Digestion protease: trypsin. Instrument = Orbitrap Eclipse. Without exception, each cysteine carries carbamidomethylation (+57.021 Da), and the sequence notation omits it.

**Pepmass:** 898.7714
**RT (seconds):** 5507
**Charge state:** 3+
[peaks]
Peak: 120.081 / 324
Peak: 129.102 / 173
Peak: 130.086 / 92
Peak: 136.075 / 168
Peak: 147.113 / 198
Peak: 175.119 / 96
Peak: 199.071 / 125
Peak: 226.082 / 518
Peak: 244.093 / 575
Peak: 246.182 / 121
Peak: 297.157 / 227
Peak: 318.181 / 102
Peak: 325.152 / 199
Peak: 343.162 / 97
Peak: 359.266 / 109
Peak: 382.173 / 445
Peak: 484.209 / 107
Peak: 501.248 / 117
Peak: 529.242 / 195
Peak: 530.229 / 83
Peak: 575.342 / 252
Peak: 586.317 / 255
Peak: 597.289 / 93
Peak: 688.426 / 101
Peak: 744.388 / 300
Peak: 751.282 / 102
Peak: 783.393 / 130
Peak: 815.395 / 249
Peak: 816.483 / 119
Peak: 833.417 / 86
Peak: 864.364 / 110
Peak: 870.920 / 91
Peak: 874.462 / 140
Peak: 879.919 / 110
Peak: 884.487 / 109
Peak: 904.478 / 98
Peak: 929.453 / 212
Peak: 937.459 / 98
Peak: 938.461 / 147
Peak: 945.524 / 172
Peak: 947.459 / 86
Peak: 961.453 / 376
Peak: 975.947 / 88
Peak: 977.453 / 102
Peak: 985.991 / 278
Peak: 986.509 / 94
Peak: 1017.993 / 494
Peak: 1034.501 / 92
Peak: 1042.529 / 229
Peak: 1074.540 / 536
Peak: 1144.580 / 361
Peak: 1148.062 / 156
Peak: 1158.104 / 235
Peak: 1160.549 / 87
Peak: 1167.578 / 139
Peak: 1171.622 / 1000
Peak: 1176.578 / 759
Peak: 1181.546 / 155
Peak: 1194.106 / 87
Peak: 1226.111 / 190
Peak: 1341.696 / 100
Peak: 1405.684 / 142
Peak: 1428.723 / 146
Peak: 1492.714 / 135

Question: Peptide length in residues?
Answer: 23 residues long.

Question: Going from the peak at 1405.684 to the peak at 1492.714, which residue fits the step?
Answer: The residue mass of serine (S) is 87.032, which matches the gap of 87.030.

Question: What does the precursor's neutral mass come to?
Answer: A neutral mass of 2693.292 Da follows from (m/z − 1.00728) × 3.

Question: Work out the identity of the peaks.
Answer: 120.081: Imm-F, 129.102: y1-H2O, 130.086: y1-NH3, 136.075: Imm-Y, 147.113: y1, 226.082: b2-H2O, 244.093: b2, 246.182: y2, 318.181: internal-GFL, 325.152: b3-H2O, 343.162: b3, 359.266: y3, 382.173: b4-H2O, 529.242: b5-H2O, 530.229: b5-NH3, 575.342: y5, 586.317: y10++, 597.289: internal-PEEQI, 688.426: y6, 783.393: y14-CH4SO++, 815.395: y14++, 816.483: y7, 870.920: y15-H2O++, 879.919: y15++, 929.453: y16-CH4SO++, 945.524: y8, 961.453: y16++, 985.991: y17-CH4SO++, 1017.993: y17++, 1042.529: y18-CH4SO++, 1074.540: y18++, 1144.580: y20-CH4SO++, 1148.062: y19++, 1167.578: y20-H2O++, 1171.622: y10, 1176.578: y20++, 1194.106: y21-CH4SO++, 1226.111: y21++, 1341.696: y12-CH4SO, 1405.684: y12, 1428.723: y13-CH4SO, 1492.714: y13

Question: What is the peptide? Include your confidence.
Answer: ENVGFLLYEHSSM[+15.9949]PEEQISELVK
Probability: 0.99
Other candidates: n/a

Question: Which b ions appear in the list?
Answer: b2 and b3.

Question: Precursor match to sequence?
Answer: The deviation from the calculated m/z of 898.7704 is +1.1 ppm.

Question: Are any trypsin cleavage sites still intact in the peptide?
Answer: No.

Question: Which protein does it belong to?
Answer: Protein TRIGALACTOSYLDIACYLGLYCEROL 3 (KIW84_033443, A0A9D4XVZ3, Pisum sativum), residues 181 to 203.